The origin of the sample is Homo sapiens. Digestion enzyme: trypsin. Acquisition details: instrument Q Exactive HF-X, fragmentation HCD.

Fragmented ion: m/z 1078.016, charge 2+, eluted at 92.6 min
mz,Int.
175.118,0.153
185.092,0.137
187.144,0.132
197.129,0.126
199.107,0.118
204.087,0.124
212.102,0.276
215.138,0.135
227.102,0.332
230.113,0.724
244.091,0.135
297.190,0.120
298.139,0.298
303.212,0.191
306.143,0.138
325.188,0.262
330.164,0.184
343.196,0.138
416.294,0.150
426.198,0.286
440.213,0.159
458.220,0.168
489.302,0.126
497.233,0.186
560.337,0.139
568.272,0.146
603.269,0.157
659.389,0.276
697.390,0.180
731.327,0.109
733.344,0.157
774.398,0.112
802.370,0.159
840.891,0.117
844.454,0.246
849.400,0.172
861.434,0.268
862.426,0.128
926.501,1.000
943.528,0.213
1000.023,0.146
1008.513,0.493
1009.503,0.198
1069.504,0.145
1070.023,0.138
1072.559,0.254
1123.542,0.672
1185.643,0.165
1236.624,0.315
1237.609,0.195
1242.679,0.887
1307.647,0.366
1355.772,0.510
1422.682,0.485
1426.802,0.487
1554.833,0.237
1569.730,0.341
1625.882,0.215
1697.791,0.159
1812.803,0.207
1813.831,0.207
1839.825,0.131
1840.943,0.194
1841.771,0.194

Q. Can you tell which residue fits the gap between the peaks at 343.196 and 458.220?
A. gap=115.024; residue=aspartate (D); residue mass=115.027

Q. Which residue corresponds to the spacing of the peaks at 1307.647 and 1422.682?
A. The spacing of 115.035 matches aspartate (D), whose residue mass is 115.027.

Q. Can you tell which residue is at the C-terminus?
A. Lysine, i.e. K.

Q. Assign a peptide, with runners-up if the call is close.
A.
1) GATLDQFDAIDFSDNEIRK (very strong)

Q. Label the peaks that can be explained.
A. 303.212: y2, 416.294: y3, 659.389: y5, 774.398: y6, 861.434: y7, 1008.513: y8, 1123.542: y9, 1236.624: y10, 1307.647: y11, 1422.682: y12, 1569.730: y13, 1697.791: y14, 849.400: y14(2+), 1812.803: y15, 230.113: b3, 343.196: b4, 458.220: b5, 733.344: b7, 840.891: y14-NH3(2+), 212.102: b3-H2O, 325.188: b4-H2O, 440.213: b5-H2O, 568.272: b6-H2O, 1069.504: parent-NH3(2+), 187.144: internal TL-CO, 197.129: internal TL-H2O, 215.138: internal TL, 244.091: internal DQ, 330.164: internal TLD